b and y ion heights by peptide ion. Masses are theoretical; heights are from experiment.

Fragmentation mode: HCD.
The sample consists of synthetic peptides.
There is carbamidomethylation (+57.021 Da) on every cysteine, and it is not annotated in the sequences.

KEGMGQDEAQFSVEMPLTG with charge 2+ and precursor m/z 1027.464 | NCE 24
177.087;376 "y2"
387.224;10000 "y4"
518.264;1957 "y5"
611.264;153 "b11^2"
647.307;458 "y6"
704.314;452 "b13^2"
768.835;3066 "b14^2"
833.407;311 "y8"
834.356;1520 "b15^2"
875.356;382 "b8"
882.882;930 "b16^2"
939.424;1061 "b17^2"
946.393;484 "b9"
980.476;211 "y9"
989.948;1415 "b18^2"
1074.452;768 "b10"
1221.521;846 "b11"
1308.552;258 "b12"
1407.621;816 "b13"
1536.663;449 "b14"
1667.704;395 "b15"

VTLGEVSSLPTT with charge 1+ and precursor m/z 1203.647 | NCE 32
201.123;1611 "b2"
221.113;989 "y2"
314.207;1110 "b3"
318.166;10000 "y3"
371.229;2925 "b4"
431.250;1704 "y4"
500.271;9795 "b5"
599.340;4583 "b6"
686.372;1719 "b7"
773.404;1666 "b8"
886.488;1108 "b9"

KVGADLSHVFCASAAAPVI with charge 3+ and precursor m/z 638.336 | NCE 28
132.102;1572 "y1"
228.171;84 "b2"
231.170;472 "y2"
328.223;4705 "y3"
356.229;99 "b4"
399.260;379 "y4"
404.719;172 "b8^2"
454.253;99 "b9^2"
471.256;137 "b5"
527.788;153 "b10^2"
584.340;87 "b6"
607.803;568 "b11^2"
643.322;1028 "b12^2"
671.372;72 "b7"
686.838;1442 "b13^2"
722.356;4248 "b14^2"
757.875;10000 "b15^2"
779.390;1129 "y15^2"
793.393;9546 "b16^2"
808.431;173 "b8"
841.920;520 "b17^2"
891.454;544 "b18^2"
907.500;299 "b9"
1054.568;167 "b10"

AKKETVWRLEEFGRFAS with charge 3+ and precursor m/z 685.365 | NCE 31
106.050;198 "y1"
177.087;106 "y2"
200.139;2487 "b2"
328.234;357 "b3"
422.240;63 "b7^2"
457.277;746 "b4"
480.257;54 "y4"
500.290;234 "b8^2"
528.261;57 "y9^2"
537.278;261 "y5"
556.832;126 "b9^2"
558.325;150 "b5"
606.312;419 "y10^2"
621.354;283 "b10^2"
657.393;314 "b6"
684.346;723 "y6"
685.875;1133 "b11^2"
699.352;1215 "y11^2"
748.886;1011 "y12^2"
759.409;88 "b12^2"
799.410;4187 "y13^2"
813.389;621 "y7"
863.931;8135 "y14^2"
927.979;10000 "y15^2"
942.432;251 "y8"
992.026;90 "y16^2"
1055.516;272 "y9"

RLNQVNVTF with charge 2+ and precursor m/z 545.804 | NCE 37
166.086;4346 "y1"
256.651;1064 "b4^2"
267.134;3713 "y2"
270.192;268 "b2"
306.185;557 "b5^2"
363.206;248 "b6^2"
384.235;1003 "b3"
412.741;740 "b7^2"
463.264;210 "b8^2"
512.294;5742 "b4"
611.362;3455 "b5"
725.405;10000 "b6"
824.474;2883 "b7"
925.521;876 "b8"

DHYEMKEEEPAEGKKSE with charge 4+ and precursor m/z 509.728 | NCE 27
148.060;2172 "y1"
235.092;338 "y2"
253.093;7617 "b2"
274.656;8564 "y5^2"
339.177;818 "y6^2"
363.187;734 "y3"
402.671;379 "b6^2"
416.156;1947 "b3"
423.222;6270 "y8^2"
454.225;819 "y12^3"
467.192;1160 "b7^2"
487.743;873 "y9^2"
497.905;8984 "y13^3"
531.714;1340 "b8^2"
540.919;1226 "y14^3"
545.199;6147 "b4"
548.304;4551 "y5"
552.264;2484 "y10^2"
595.273;9292 "y15^3"
596.235;10000 "b9^2"
601.274;607 "b15^3"
616.786;5835 "y11^2"
630.284;979 "b16^3"
644.761;741 "b10^2"
676.240;2505 "b5"
677.346;2886 "y6"
680.280;3384 "b11^2"
744.801;1687 "b12^2"
746.353;731 "y13^2"
748.384;870 "y7"
804.334;610 "b6"
845.436;912 "y8"

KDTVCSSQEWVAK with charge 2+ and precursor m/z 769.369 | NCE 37
147.113;8577 "y1"
218.150;10000 "y2"
244.129;4900 "b2"
317.218;3102 "y3"
345.177;1291 "b3"
444.245;1117 "b4"
503.298;3627 "y4"
632.340;1591 "y5"
847.431;1381 "y7"
906.399;1914 "b8"
934.463;1769 "y8"
1035.441;6473 "b9"
1094.494;3306 "y9"
1221.521;2602 "b10"
1409.637;1316 "y12"

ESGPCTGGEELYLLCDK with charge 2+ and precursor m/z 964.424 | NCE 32
147.113;992 "y1"
217.082;78 "b2"
262.140;2445 "y2"
274.103;167 "b3"
422.170;10000 "y3"
531.187;274 "b5"
535.254;7681 "y4"
632.234;223 "b6"
648.339;5918 "y5"
689.256;68 "b7"
746.277;85 "b8"
779.350;219 "y13^2"
811.402;4404 "y6"
827.876;2472 "y14^2"
856.387;692 "y15^2"
924.486;1823 "y7"
1004.363;214 "b10"
1053.529;1748 "y8"
1117.447;232 "b11"
1182.571;832 "y9"
1239.593;2083 "y10"
1280.510;178 "b12"
1296.614;5991 "y11"
1393.594;105 "b13"
1397.662;3433 "y12"
1557.692;926 "y13"
1654.745;116 "y14"
1711.767;76 "y15"

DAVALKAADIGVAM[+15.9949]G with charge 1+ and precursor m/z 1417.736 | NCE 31
286.140;5151 "b3"
357.177;10000 "b4"
470.261;4036 "b5"
598.356;1482 "b6"
669.393;4880 "b7"
740.430;3621 "b8"
855.457;3489 "b9"
968.541;1641 "b10"

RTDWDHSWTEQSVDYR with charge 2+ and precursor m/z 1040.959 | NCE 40
175.119;2003 "y1"
258.156;291 "b2"
338.182;10000 "y2"
373.183;3083 "b3"
453.209;289 "y3"
542.733;106 "b8^2"
552.278;76 "y4"
559.262;456 "b4"
593.257;146 "b9^2"
657.779;229 "b10^2"
674.289;3809 "b5"
704.318;81 "y11^2"
721.808;100 "b11^2"
767.368;354 "y6"
811.348;395 "b6"
896.411;191 "y7"
898.380;277 "b7"
997.458;310 "y8"
1084.459;130 "b8"
1183.538;270 "y9"
1270.570;486 "y10"
1314.550;165 "b10"
1407.629;820 "y11"
1522.656;97 "y12"
1708.735;163 "y13"
1743.736;327 "b14"

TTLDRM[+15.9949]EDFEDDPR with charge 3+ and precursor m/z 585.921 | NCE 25
203.103;2032 "b2"
272.172;10000 "y2"
387.199;193 "y3"
389.672;207 "y6^2"
431.214;68 "b4"
432.200;60 "b7^2"
489.713;774 "b8^2"
502.226;702 "y4"
563.248;366 "b9^2"
587.315;150 "b5"
627.769;389 "b10^2"
631.268;984 "y5"
663.275;285 "y10^2"
685.282;204 "b11^2"
720.788;1266 "y11^2"
742.796;822 "b12^2"
777.330;4832 "y12^2"
778.337;1932 "y6"
827.854;735 "y13^2"
863.393;195 "b7"
893.364;183 "y7"
978.420;748 "b8"
1125.488;385 "b9"

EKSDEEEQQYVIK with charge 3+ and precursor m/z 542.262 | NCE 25
147.113;8599 "y1"
258.145;428 "b2"
260.197;7700 "y2"
261.668;475 "y4^2"
295.127;74 "b5^2"
325.697;695 "y5^2"
345.177;178 "b3"
359.265;3889 "y3"
359.648;699 "b6^2"
389.727;2251 "y6^2"
424.169;1090 "b7^2"
454.248;926 "y7^2"
460.204;812 "b4"
488.199;1135 "b8^2"
518.769;243 "y8^2"
522.329;8960 "y4"
552.228;1389 "b9^2"
583.290;81 "y9^2"
589.246;1814 "b5"
633.760;1737 "b10^2"
650.387;10000 "y5"
683.294;1143 "b11^2"
684.320;175 "y11^2"
718.289;2729 "b6"
739.836;249 "b12^2"
748.367;213 "y12^2"
778.446;7534 "y6"
847.332;1964 "b7"
907.488;2620 "y7"
975.390;560 "b8"
1036.531;235 "y8"
1103.449;509 "b9"
1266.512;354 "b10"
1365.580;436 "b11"

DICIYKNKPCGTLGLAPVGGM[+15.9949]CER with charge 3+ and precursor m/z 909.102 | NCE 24
389.149;1793 "b3"
461.199;1302 "y8^2"
496.718;448 "y9^2"
502.233;881 "b4"
665.296;585 "b5"
725.271;548 "y6"
782.387;379 "b13^2"
845.889;579 "y16^2"
867.439;785 "b15^2"
902.958;1143 "b16^2"
909.937;10000 "y17^2"
921.392;5415 "y8"
992.429;1497 "y9"
1031.005;474 "y19^2"
1035.529;567 "b8"
1112.537;695 "y20^2"
1162.534;1002 "y11"